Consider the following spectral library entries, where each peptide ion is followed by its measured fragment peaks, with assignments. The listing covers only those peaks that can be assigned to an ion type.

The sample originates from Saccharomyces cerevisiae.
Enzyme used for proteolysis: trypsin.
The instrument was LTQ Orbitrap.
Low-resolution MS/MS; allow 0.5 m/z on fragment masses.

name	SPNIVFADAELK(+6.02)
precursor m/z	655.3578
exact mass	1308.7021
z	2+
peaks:
[299.2,40] "b_3"
[384.2,116] "a_4"
[394.2,46] "b_4-H2O"
[412.2,256] "b_4"
[466.5,88] "y_4"
[483.3,62] "a_5"
[494.3,40] "b_5-NH3"
[511.4,191] "b_5"
[581.4,111] "y_5"
[611.9,49] "y_11²⁺"
[646.6,185] "parent-H2O²⁺"
[799.5,632] "y_7"
[898.6,999] "y_8"
[1125.7,70] "y_10"
Estimated probability: 0.99